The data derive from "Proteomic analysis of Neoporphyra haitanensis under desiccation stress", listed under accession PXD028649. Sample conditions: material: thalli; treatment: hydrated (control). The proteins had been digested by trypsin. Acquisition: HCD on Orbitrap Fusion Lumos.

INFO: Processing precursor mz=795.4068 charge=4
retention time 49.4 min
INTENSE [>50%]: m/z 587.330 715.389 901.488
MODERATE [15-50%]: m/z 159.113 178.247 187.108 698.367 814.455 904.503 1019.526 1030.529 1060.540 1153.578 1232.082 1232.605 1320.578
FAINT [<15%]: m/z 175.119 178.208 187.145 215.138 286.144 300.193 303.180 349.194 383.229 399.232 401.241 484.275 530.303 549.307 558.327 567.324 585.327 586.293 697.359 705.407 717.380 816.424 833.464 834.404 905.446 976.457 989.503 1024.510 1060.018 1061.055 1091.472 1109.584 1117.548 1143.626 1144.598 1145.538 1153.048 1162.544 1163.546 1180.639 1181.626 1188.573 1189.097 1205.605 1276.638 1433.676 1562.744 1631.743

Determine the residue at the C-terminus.
R (arginine).

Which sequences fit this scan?
SVITTTISAADAAGRFPSSSDLESVQGNIQR
Confidence: 0.99

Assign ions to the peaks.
[(715.389, "y6"), (587.330, "y5"), (901.488, "y8"), (159.113, "a2"), (187.108, "b2"), (1232.605, "b25(2+)"), (814.455, "y7"), (1030.529, "y9"), (698.367, "y6-NH3"), (1232.082, "y24(2+)"), (1060.540, "b11"), (300.193, "b3"), (215.138, "internal IT"), (175.119, "y1"), (1060.018, "y20(2+)"), (1117.548, "y21(2+)"), (1153.048, "y22(2+)"), (303.180, "y2"), (585.327, "b6-H2O"), (530.303, "y4"), (1024.510, "y19(2+)"), (399.232, "y3-NH3"), (484.275, "b5-H2O"), (401.241, "b4"), (1188.573, "y23(2+)"), (187.145, "internal IT-CO"), (1143.626, "y10"), (383.229, "b4-H2O")]

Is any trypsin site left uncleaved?
It contains 1, located after R15.

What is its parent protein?
R-phycoerythrin alpha chain (cpeA, O20206, Pyropia yezoensis), residues 3 to 33 (shared; other genes: 1).

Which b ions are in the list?
b2, b3, b4, b11 and b25.

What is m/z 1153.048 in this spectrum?
At m/z 1153.048 the ion is y22(2+), which denotes the last 22 residues (ADAAGRFPSSSDLESVQGNIQR), charge 2+.